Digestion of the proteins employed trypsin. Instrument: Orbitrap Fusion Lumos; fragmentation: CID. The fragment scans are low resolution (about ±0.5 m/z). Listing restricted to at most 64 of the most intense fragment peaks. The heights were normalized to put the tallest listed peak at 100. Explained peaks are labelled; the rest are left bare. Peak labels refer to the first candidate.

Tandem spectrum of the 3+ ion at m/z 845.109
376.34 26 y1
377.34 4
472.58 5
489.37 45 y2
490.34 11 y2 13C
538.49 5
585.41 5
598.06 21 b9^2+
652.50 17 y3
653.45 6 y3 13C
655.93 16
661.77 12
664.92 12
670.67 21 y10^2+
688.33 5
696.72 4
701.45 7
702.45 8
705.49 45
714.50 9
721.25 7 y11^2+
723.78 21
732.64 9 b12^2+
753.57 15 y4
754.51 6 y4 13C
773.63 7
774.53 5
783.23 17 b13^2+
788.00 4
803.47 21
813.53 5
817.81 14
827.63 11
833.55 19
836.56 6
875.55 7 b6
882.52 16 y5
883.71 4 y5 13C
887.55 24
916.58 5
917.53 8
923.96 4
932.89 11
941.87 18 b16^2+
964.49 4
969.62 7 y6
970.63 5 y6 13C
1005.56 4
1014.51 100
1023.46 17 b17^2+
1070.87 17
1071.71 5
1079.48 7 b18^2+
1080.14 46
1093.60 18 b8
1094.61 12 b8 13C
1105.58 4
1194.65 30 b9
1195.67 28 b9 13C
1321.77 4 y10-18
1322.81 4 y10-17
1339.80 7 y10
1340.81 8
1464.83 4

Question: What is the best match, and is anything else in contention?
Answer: [TMT6plex]-TVQTSESMTPTATSETYLK[TMT6plex] - 0.99

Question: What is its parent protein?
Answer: AFG1-like ATPase (AFG1L, Q8WV93), residues 49 to 67.

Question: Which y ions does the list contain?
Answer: y1, y2, y3, y4, y5, y6, y10 and y11.